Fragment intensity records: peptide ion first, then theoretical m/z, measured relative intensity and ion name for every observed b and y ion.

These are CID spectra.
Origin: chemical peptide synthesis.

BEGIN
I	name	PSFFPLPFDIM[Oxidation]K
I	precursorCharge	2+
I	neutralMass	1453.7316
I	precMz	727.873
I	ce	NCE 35
294.148 <1> <y2>,
332.160 <11> <b3>,
383.694 <1> <y6++>,
407.232 <6> <y3>,
440.236 <1> <y7++>,
479.229 <17> <b4>,
488.762 <3> <y8++>,
522.259 <2> <y4>,
562.296 <3> <y9++>,
576.282 <3> <b5>,
635.831 <2> <y10++>,
669.328 <1> <y5>,
679.347 <1> <y11++>,
689.366 <15> <b6>,
766.380 <30> <y6>,
786.419 <1> <b7>,
879.464 <5> <y7>,
933.487 <2> <b8>,
976.517 <100> <y8>,
1048.514 <8> <b9>,
1123.586 <17> <y9>,
1161.598 <2> <b10>,
1270.654 <6> <y10>,
1308.633 <2> <b11>,
1357.686 <2> <y11>
END

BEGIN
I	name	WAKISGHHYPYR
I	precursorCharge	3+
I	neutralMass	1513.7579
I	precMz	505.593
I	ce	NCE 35
175.119 <26> <y1>,
218.121 <1> <y3++>,
258.124 <6> <b2>,
322.182 <4> <b6++>,
338.182 <5> <y2>,
368.182 <37> <y5++>,
386.219 <2> <b3>,
435.235 <32> <y3>,
459.241 <27> <b8++>,
465.222 <17> <y7++>,
499.303 <100> <b4>,
508.738 <3> <y8++>,
540.772 <22> <b9++>,
565.281 <36> <y9++>,
589.299 <2> <b10++>,
598.298 <31> <y4>,
629.328 <23> <y10++>,
643.356 <5> <b6>,
664.847 <20> <y11++>,
670.830 <12> <b11++>,
735.357 <14> <y5>,
780.415 <28> <b7>,
929.438 <1> <y7>,
1080.537 <1> <b9>
END

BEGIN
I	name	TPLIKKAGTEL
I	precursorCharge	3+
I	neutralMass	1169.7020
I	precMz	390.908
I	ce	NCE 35
132.102 <17> <y1>,
199.108 <7> <b2>,
261.145 <1> <y2>,
277.189 <1> <b5++>,
312.192 <6> <b3>,
341.237 <4> <b6++>,
362.192 <1> <y3>,
373.724 <3> <y7++>,
376.755 <7> <b7++>,
405.266 <1> <b8++>,
419.214 <1> <y4>,
425.276 <5> <b4>,
430.266 <3> <y8++>,
455.790 <4> <b9++>,
486.808 <36> <y9++>,
490.251 <1> <y5>,
520.311 <100> <b10++>,
535.334 <48> <y10++>,
553.371 <1> <b5>,
618.346 <1> <y6>,
681.466 <1> <b6>,
746.441 <1> <y7>,
809.524 <1> <b8>,
859.525 <1> <y8>
END

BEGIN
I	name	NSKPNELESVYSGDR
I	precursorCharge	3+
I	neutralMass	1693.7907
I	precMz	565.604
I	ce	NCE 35
174.087 <1> <y3++>,
175.119 <1> <y1>,
202.082 <1> <b2>,
214.119 <1> <b4++>,
217.603 <1> <y4++>,
271.140 <1> <b5++>,
290.146 <2> <y2>,
299.135 <2> <y5++>,
330.177 <3> <b3>,
335.661 <1> <b6++>,
347.167 <19> <y3>,
348.669 <5> <y6++>,
392.185 <9> <y7++>,
392.203 <9> <b7++>,
427.230 <1> <b4>,
434.199 <21> <y4>,
456.707 <16> <y8++>,
456.725 <16> <b8++>,
500.241 <12> <b9++>,
513.249 <2> <y9++>,
541.273 <80> <b5>,
549.775 <71> <b10++>,
577.770 <1> <y10++>,
597.263 <100> <y5>,
631.307 <25> <b11++>,
634.791 <1> <y11++>,
670.315 <5> <b6>,
674.823 <35> <b12++>,
683.318 <2> <y12++>,
696.331 <6> <y6>,
703.333 <3> <b13++>,
747.365 <3> <y13++>,
760.847 <3> <b14++>,
783.363 <13> <y7>,
783.400 <13> <b7>,
912.406 <7> <y8>,
912.442 <7> <b8>,
999.474 <2> <b9>,
1025.490 <1> <y9>,
1098.543 <2> <b10>,
1154.532 <1> <y10>
END

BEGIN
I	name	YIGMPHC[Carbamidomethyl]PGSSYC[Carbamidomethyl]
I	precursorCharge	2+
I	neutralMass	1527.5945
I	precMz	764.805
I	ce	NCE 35
277.155 <6> <b2>,
334.176 <19> <b3>,
342.112 <10> <y2>,
350.168 <1> <b6++>,
429.144 <5> <y3>,
430.183 <1> <b7++>,
465.217 <7> <b4>,
478.710 <1> <b8++>,
484.173 <1> <y8++>,
507.220 <2> <b9++>,
516.176 <3> <y4>,
532.700 <7> <y9++>,
562.269 <2> <b5>,
573.197 <1> <y5>,
594.252 <3> <b11++>,
598.220 <7> <y10++>,
626.731 <61> <y11++>,
670.250 <74> <y6>,
675.784 <13> <b12++>,
683.273 <8> <y12++>,
699.328 <8> <b6>,
830.281 <10> <y7>,
859.359 <23> <b7>,
956.412 <1> <b8>,
967.340 <3> <y8>,
1013.433 <6> <b9>,
1064.392 <100> <y9>,
1100.465 <16> <b10>,
1187.497 <17> <b11>,
1195.433 <6> <y10>,
1252.454 <45> <y11>,
1350.561 <29> <b12>
END

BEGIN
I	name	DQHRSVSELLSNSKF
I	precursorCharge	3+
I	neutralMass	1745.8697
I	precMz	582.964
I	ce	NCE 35
166.086 <6> <y1>,
191.079 <1> <b3++>,
191.110 <1> <y3++>,
244.093 <4> <b2>,
248.132 <1> <y4++>,
269.130 <1> <b4++>,
294.181 <8> <y2>,
348.190 <7> <y6++>,
362.180 <6> <b6++>,
381.152 <8> <b3>,
381.213 <8> <y3>,
469.253 <8> <y8++>,
470.218 <27> <b8++>,
495.256 <8> <y4>,
526.760 <46> <b9++>,
537.253 <10> <b4>,
562.303 <21> <y10++>,
583.302 <1> <b10++>,
624.285 <3> <b5>,
626.818 <7> <b11++>,
683.839 <17> <b12++>,
683.870 <17> <y12++>,
695.372 <26> <y6>,
723.353 <8> <b6>,
727.355 <23> <b13++>,
752.399 <18> <y13++>,
791.403 <100> <b14++>,
808.456 <10> <y7>,
810.385 <3> <b7>,
937.499 <4> <y8>,
939.428 <5> <b8>,
1024.531 <5> <y9>,
1052.512 <3> <b9>,
1123.599 <1> <y10>,
1165.596 <1> <b10>,
1252.628 <1> <b11>
END

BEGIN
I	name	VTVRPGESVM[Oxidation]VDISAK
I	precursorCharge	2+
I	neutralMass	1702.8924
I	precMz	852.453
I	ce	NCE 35
300.192 <1> <b3>,
305.182 <28> <y3>,
418.266 <95> <y4>,
456.293 <29> <b4>,
463.259 <2> <b9++>,
483.252 <1> <y9++>,
533.293 <22> <y5>,
536.776 <11> <b10++>,
553.346 <2> <b5>,
576.284 <1> <y11++>,
586.311 <7> <b11++>,
610.367 <4> <b6>,
624.811 <3> <y12++>,
632.361 <11> <y6>,
643.824 <18> <b12++>,
700.366 <9> <b13++>,
702.861 <12> <y13++>,
739.410 <42> <b7>,
743.882 <10> <b14++>,
752.395 <9> <y14++>,
779.397 <10> <y7>,
779.401 <10> <b15++>,
802.919 <6> <y15++>,
826.442 <10> <b8>,
878.465 <1> <y8>,
925.510 <32> <b9>,
965.497 <18> <y9>,
1072.546 <19> <b10>,
1094.540 <1> <y10>,
1151.561 <2> <y11>,
1171.614 <22> <b11>,
1248.614 <25> <y12>,
1286.641 <100> <b12>,
1399.725 <34> <b13>,
1404.715 <2> <y13>,
1486.757 <14> <b14>,
1503.784 <1> <y14>,
1557.794 <19> <b15>
END

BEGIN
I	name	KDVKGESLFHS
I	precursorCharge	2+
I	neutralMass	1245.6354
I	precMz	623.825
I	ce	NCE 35
243.109 <12> <y2>,
244.129 <23> <b2>,
329.182 <2> <b6++>,
343.198 <4> <b3>,
360.172 <13> <y6++>,
390.177 <5> <y3>,
429.240 <12> <b8++>,
452.730 <8> <y8++>,
502.264 <13> <y9++>,
502.774 <13> <b9++>,
503.261 <9> <y4>,
528.314 <40> <b5>,
559.777 <79> <y10++>,
590.293 <10> <y5>,
657.357 <9> <b6>,
719.336 <26> <y6>,
744.389 <8> <b7>,
776.357 <18> <y7>,
857.473 <7> <b8>,
904.452 <8> <y8>,
1003.521 <51> <y9>,
1004.541 <38> <b9>,
1118.548 <100> <y10>,
1141.600 <2> <b10>
END

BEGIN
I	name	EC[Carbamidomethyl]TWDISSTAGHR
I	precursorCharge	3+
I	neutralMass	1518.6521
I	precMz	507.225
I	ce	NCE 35
156.593 <1> <y2++>,
175.119 <2> <y1>,
185.103 <1> <y3++>,
220.622 <1> <y4++>,
271.146 <1> <y5++>,
290.081 <2> <b2>,
312.178 <1> <y2>,
314.662 <4> <y6++>,
358.178 <16> <y7++>,
369.199 <4> <y3>,
391.128 <1> <b3>,
414.720 <14> <y8++>,
440.236 <4> <y4>,
472.233 <47> <y9++>,
541.284 <7> <y5>,
565.273 <72> <y10++>,
577.208 <1> <b4>,
615.797 <100> <y11++>,
628.316 <6> <y6>,
673.278 <1> <b12++>,
692.234 <2> <b5>,
695.812 <2> <y12++>,
715.348 <3> <y7>,
805.319 <2> <b6>,
828.432 <1> <y8>,
892.351 <1> <b7>,
943.459 <1> <y9>,
979.383 <1> <b8>,
1080.430 <1> <b9>
END

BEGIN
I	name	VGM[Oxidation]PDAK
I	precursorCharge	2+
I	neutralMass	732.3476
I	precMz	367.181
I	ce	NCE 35
147.113 <6> <y1>,
157.097 <16> <b2>,
218.150 <89> <y2>,
289.136 <44> <y5++>,
304.133 <42> <b3>,
317.647 <6> <y6++>,
333.177 <1> <y3>,
401.185 <1> <b4>,
430.230 <100> <y4>,
516.212 <76> <b5>,
577.265 <48> <y5>,
587.249 <4> <b6>,
634.286 <73> <y6>
END